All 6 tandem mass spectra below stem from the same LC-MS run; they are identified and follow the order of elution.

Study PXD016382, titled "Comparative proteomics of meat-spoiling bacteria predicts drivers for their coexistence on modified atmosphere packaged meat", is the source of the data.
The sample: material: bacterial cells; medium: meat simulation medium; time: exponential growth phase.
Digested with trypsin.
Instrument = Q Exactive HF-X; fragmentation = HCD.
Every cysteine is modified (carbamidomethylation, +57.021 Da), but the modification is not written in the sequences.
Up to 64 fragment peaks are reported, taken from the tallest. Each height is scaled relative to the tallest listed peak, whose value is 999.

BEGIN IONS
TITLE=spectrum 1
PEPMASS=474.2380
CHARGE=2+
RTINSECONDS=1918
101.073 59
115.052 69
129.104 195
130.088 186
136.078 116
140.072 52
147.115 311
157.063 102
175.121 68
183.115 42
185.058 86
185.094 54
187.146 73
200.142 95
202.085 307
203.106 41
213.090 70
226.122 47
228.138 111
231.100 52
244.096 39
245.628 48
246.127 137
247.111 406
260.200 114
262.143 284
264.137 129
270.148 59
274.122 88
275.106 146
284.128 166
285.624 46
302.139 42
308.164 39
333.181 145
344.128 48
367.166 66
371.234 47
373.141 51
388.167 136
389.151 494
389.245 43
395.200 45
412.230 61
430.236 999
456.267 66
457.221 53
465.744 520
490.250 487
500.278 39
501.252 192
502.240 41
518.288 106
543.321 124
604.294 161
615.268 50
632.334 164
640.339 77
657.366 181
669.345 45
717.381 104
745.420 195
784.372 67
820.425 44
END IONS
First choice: ETLNPSMR (0.90)
Modifications: none | From protein: DEAD-box ATP-dependent RNA helicase CshB (cshB, A0AAW9K4T5)
Assignments:
m/z 175.121: y1
m/z 203.106: a2
m/z 213.090: b2-18
m/z 231.100: b2
m/z 245.628: y4^2+
m/z 490.250: y4
m/z 604.294: y5
m/z 717.381: y6
Another precursor seems to contribute: QYNLPADK (2+), giving y1 147.115, y2 262.143, y3 333.181, y4 430.236, y5 543.321, y6 657.366, y7 820.425

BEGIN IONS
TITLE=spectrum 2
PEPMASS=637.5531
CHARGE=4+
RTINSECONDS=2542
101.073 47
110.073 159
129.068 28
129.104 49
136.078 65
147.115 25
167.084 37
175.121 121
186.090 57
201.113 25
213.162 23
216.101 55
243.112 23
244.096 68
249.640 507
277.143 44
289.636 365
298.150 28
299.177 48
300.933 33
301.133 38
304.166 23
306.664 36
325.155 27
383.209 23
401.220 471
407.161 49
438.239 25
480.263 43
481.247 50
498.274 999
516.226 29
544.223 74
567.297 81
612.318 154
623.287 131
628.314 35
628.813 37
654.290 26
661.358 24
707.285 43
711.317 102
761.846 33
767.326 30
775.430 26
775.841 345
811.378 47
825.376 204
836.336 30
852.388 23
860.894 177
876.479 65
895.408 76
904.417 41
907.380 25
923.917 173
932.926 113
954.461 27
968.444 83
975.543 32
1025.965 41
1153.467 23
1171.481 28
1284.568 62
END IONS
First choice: NEYHYEATYLHEVASGANPPER (0.99)
Modifications: none | From protein: NAD(P)/FAD-dependent oxidoreductase (RAK27_00695, A0AAW9K4A7)
Assignments:
m/z 101.073: internal GA-28
m/z 110.073: imm H
m/z 129.068: internal GA
m/z 136.078: imm Y
m/z 175.121: y1
m/z 186.090: internal AN
m/z 201.113: y3^2+
m/z 216.101: a2
m/z 243.112: internal GAN
m/z 244.096: b2
m/z 249.640: y4^2+
m/z 298.150: y5-17^2+
m/z 301.133: internal YH
m/z 304.166: y2
m/z 306.664: y5^2+
m/z 383.209: y3-18
m/z 401.220: y3
m/z 407.161: b3
m/z 480.263: y4-18
m/z 481.247: y4-17
m/z 498.274: y4
m/z 516.226: a4
m/z 544.223: b4
m/z 612.318: y5
m/z 707.285: b5
m/z 711.317: b11^2+
m/z 767.326: b12-17^2+
m/z 775.841: b12^2+
m/z 825.376: b13^2+
m/z 836.336: b6
m/z 852.388: b14-17^2+
m/z 860.894: b14^2+
m/z 895.408: b15-18^2+
m/z 904.417: b15^2+
m/z 923.917: b16-18^2+
m/z 932.926: b16^2+
m/z 968.444: b17^2+
m/z 1153.467: b9-18
m/z 1171.481: b9
m/z 1284.568: b10

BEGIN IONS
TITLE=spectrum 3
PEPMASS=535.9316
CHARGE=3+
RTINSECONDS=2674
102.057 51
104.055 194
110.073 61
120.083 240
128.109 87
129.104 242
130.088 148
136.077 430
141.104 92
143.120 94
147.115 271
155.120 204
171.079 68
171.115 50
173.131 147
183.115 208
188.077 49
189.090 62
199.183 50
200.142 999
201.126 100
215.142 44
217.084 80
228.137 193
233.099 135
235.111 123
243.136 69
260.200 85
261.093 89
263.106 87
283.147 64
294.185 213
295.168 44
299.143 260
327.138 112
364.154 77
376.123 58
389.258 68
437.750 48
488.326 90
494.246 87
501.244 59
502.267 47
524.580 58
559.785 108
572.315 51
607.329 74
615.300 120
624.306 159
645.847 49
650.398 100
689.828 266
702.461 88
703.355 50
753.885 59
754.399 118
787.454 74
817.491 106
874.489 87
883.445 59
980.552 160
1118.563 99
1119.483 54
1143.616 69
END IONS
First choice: NIMEDESHLNYLK (0.99)
Modifications: none | From protein: Glutaredoxin-like protein NrdH (nrdH, A0AAW9K100)
Assignments:
m/z 102.057: imm E
m/z 104.055: imm M
m/z 110.073: imm H
m/z 129.104: y1-18
m/z 130.088: y1-17
m/z 136.077: imm Y
m/z 147.115: y1
m/z 189.090: internal ES-28
m/z 200.142: a2
m/z 217.084: internal ES
m/z 228.137: b2
m/z 233.099: internal ME-28
m/z 260.200: y2
m/z 261.093: internal ME
m/z 376.123: internal MED
m/z 437.750: y7^2+
m/z 502.267: y8^2+
m/z 559.785: y9^2+
m/z 615.300: y10-18^2+
m/z 624.306: y10^2+
m/z 650.398: y5
m/z 689.828: y11^2+
m/z 787.454: y6
m/z 874.489: y7
m/z 1118.563: y9

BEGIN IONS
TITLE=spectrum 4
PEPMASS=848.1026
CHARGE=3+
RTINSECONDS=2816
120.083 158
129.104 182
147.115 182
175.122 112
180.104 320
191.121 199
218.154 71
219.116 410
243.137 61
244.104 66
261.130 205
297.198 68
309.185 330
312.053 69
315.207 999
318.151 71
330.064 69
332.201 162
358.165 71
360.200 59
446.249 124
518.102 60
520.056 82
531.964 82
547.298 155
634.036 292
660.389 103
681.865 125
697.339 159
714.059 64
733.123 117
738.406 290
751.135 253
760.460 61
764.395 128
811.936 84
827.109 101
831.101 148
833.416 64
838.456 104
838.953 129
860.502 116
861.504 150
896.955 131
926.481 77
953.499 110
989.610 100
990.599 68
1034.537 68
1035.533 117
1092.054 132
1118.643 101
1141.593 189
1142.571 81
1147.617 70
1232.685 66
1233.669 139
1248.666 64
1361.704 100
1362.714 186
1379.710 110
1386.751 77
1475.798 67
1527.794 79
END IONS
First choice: LM[+15.9949]VNYLAGHPYQNVTKPFYDR (0.90)
Modifications: oxidation on M2 | From protein: asparagine synthase (glutamine-hydrolyzing) (asnB, A0AAW9JPU1)
Assignments:
m/z 120.083: imm F
m/z 175.122: y1
m/z 261.130: b2
m/z 332.201: a3
m/z 360.200: b3
m/z 697.339: y5
m/z 764.395: y12^2+
m/z 896.955: y15^2+
m/z 926.481: y7
m/z 953.499: y16^2+
m/z 1092.054: y18^2+
m/z 1141.593: y19^2+
m/z 1527.794: y12

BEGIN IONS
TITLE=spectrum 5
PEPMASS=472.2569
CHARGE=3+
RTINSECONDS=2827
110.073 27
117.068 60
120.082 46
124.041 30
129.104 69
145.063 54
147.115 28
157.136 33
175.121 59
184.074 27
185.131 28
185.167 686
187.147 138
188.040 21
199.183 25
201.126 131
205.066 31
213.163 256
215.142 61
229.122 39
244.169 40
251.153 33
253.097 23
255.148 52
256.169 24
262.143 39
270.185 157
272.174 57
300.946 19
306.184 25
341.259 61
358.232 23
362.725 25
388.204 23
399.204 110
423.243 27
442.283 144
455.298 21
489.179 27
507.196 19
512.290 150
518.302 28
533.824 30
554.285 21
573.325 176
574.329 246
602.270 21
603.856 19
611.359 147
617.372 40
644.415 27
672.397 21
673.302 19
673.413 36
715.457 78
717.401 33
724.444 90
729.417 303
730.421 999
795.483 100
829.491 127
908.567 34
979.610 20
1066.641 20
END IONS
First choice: GSGM[+15.9949]SALALVLHDK (0.99)
Modifications: oxidation on M4 | From protein: UDP-N-acetylmuramate--L-alanine ligase (murC, A0AAW9K8G0)
Assignments:
m/z 110.073: imm H
m/z 117.068: a2
m/z 129.104: y1-18
m/z 145.063: b2
m/z 147.115: y1
m/z 184.074: b3-18
m/z 262.143: y2
m/z 306.184: y5^2+
m/z 362.725: y6^2+
m/z 399.204: y3
m/z 489.179: b6-18
m/z 507.196: b6
m/z 512.290: y4
m/z 533.824: y10^2+
m/z 602.270: b7-18
m/z 611.359: y5
m/z 673.302: b8-18
m/z 724.444: y6
m/z 795.483: y7
m/z 908.567: y8
m/z 979.610: y9
m/z 1066.641: y10
Another precursor seems to contribute: IVGVMGIPR (2+), giving y1 175.121, b2 213.163, b3 270.185, y2 272.174, y4 442.283, y5 573.325, y6 672.397, y7 729.417

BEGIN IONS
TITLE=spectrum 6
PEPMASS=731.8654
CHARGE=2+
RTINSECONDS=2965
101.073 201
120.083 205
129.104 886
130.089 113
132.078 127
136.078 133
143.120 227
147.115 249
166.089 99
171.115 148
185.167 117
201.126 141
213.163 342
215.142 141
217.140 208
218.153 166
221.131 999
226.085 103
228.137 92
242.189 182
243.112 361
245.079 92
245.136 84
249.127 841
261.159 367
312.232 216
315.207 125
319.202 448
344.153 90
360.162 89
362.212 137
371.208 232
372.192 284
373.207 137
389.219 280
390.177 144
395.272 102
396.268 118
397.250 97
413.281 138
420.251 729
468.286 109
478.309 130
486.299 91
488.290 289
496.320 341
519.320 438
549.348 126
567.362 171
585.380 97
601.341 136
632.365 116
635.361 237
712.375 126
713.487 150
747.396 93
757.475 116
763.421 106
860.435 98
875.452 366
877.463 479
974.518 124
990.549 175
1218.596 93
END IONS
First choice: MLDEVGADGVMIGR (0.90)
Modifications: none
Assignments:
m/z 217.140: a2
m/z 245.136: b2
m/z 360.162: b3
m/z 632.365: y6
m/z 747.396: y7
m/z 875.452: y9
m/z 974.518: y10
m/z 1218.596: y12